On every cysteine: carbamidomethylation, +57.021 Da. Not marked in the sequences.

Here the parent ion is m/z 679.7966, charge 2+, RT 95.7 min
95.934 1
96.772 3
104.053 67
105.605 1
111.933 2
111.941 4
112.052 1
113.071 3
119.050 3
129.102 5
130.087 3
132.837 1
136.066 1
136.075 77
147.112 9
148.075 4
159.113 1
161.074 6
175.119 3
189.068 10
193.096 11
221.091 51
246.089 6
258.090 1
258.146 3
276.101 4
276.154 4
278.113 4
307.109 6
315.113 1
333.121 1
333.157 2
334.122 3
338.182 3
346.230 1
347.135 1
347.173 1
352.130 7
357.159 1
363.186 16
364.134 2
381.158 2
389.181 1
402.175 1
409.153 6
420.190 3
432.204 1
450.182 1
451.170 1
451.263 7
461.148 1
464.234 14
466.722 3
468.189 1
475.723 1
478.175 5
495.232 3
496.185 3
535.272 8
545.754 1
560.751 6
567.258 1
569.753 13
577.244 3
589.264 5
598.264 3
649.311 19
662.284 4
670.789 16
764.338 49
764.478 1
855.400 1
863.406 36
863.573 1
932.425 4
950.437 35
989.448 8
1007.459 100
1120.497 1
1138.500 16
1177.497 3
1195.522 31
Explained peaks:
m/z 147.112: y1 +K
m/z 276.154: y2 +E
m/z 363.186: y3 +S
m/z 464.234: y4 +T
m/z 535.272: y5 +A
m/z 649.311: y6 +N
m/z 764.338: y7 +D
m/z 863.406: y8 +V
m/z 432.204: y8++
m/z 950.437: y9 +S
m/z 475.723: y9++
m/z 1007.459: y10 +G
m/z 1138.500: y11 +M
m/z 569.753: y11++
m/z 1195.522: y12 +G
m/z 598.264: y12++
m/z 221.091: b2 +YG
m/z 352.130: b3 +M
m/z 409.153: b4 +G
m/z 496.185: b5 +S
m/z 129.102: y1-H2O
m/z 130.087: y1-NH3
m/z 258.146: y2-H2O
m/z 932.425: y9-H2O
m/z 466.722: y9-H2O++
m/z 989.448: y10-H2O
m/z 495.232: y10-H2O++
m/z 1120.497: y11-H2O
m/z 560.751: y11-H2O++
m/z 589.264: y12-H2O++
m/z 334.122: b3-H2O
m/z 478.175: b5-H2O
m/z 577.244: b6-H2O
m/z 193.096: a2
m/z 381.158: a4
m/z 468.189: a5
m/z 670.789: parent-H2O++
m/z 161.074: int. GM-CO
m/z 189.068: int. GM
m/z 246.089: int. GMG
m/z 258.090: int. MGS-H2O
m/z 276.101: int. MGS
m/z 333.121: int. GMGS
m/z 104.053: M immonium
m/z 136.075: Y immonium
Putative peptide: YGMGSVDNATSEK (confident, 99%)
Modifications: none; Elemental formula: C55H87N15O23S; Monoisotopic mass: 1357.5820 Da; Mass error: -2.5 ppm; Observed mass: 1357.579 Da; Residues the ladder does not order: none

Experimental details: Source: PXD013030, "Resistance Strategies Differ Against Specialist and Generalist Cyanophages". Conditions of this sample: organism: Synechococcus; treatment: cyanophage infection. Proteins were digested with trypsin. Acquired on Q Exactive with HCD.